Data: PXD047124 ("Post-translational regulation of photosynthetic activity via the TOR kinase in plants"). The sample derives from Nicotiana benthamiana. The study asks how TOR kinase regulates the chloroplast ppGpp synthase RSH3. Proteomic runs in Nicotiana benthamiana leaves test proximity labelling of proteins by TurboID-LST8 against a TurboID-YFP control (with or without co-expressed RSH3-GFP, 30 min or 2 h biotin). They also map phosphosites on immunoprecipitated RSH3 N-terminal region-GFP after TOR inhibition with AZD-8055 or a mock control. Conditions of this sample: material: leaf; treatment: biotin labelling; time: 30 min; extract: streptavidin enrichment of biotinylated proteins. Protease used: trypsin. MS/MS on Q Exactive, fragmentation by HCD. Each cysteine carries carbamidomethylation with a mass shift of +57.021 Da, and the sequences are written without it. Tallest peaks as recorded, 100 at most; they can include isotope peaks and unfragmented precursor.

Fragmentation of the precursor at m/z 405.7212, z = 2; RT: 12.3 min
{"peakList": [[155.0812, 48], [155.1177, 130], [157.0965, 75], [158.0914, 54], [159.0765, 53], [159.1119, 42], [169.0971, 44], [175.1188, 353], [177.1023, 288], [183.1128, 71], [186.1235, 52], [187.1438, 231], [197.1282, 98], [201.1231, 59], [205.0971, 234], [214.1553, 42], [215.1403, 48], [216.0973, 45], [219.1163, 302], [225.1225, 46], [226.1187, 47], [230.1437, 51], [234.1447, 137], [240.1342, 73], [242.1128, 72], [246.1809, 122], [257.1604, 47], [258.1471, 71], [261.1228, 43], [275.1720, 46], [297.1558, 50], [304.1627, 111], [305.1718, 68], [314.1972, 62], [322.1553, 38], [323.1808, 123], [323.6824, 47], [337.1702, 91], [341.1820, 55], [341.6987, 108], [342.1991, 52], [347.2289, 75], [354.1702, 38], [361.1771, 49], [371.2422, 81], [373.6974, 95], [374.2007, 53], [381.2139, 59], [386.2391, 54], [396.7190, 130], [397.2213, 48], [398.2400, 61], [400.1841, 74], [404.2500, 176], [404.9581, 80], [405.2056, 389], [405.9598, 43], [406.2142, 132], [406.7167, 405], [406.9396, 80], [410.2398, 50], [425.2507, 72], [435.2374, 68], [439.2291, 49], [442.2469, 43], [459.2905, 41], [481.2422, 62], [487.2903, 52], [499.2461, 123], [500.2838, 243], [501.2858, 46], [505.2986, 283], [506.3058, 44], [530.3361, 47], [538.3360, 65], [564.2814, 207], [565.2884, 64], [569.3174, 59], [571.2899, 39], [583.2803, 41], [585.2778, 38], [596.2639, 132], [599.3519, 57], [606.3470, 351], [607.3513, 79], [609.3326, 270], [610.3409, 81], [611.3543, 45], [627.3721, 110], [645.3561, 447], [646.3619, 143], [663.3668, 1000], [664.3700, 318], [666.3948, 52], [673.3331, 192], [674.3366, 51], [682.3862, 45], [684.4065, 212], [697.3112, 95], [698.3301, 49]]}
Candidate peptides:
1. FGTTGTVK (secure, 98%)
Calculated monoisotopic mass: 809.4283 Da; Precursor error: -0.6 ppm; Bonds covered: 5 of 7; Measured neutral mass: 809.428 Da
What each peak is: [(663.37, "y7+"), (645.36, "y7-H2O+"), (606.35, "y6+"), (664.37, "y7+ iso1"), (177.10, "a2+"), (505.30, "y5+"), (205.10, "b2+"), (646.36, "y7-H2O+ iso1"), (396.72, "parent-H2O++"), (323.18, "y7-H2O++"), (246.18, "y2+"), (607.35, "y6+ iso1"), (347.23, "y3+"), (240.13, "internal GTV-H2O"), (258.15, "internal GTV"), (386.24, "y4-H2O+"), (487.29, "y5-H2O+"), (397.22, "parent-H2O++ iso1"), (323.68, "y7-H2O++ iso1"), (506.31, "y5+ iso1")]